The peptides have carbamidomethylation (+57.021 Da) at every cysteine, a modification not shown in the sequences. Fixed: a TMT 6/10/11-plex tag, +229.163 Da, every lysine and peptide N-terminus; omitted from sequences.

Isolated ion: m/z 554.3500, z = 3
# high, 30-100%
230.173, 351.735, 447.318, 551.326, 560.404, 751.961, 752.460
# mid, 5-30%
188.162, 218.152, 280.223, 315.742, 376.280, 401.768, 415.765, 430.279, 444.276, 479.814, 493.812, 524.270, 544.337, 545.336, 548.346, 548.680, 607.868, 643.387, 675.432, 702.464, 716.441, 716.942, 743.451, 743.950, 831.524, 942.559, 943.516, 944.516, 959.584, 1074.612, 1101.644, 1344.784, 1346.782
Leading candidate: KDQGVDLAK [secure]
Monoisotopic mass: 1660.0128 Da; Bonds covered: 8 of 8; Organism: Desulfitobacterium hafniense; Observed mass: 1660.028 Da
What each peak is:
y1+ 376.28
y2+ 447.32
y3+ 560.40
y4+ 675.43
y6+ 831.52
y7+ 959.58
y8+ 1074.61
b2+ 702.46
b2++ 351.74
b3++ 415.77
b4++ 444.28
b5++ 493.81
b6+ 1101.64
b6++ 551.33
b7++ 607.87
b8++ 643.39
y7-NH3+ 942.56
prec-H2O+++ 548.35
prec-NH3+++ 548.68
intact tag 230.17

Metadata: Biological source: Desulfitobacterium hafniense DCB-2. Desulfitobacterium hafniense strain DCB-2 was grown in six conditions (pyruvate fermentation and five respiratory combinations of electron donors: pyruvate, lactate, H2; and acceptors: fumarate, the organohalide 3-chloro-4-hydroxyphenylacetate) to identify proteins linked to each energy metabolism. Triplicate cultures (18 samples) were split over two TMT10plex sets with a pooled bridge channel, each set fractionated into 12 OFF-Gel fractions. Experimental condition: strain: DCB-2; material: cells; extract: OFF-Gel peptide fraction; fraction: 07. Peptides were generated by digestion with trypsin. The mass spectrometer used was Orbitrap Fusion Lumos, with HCD as the fragmentation method.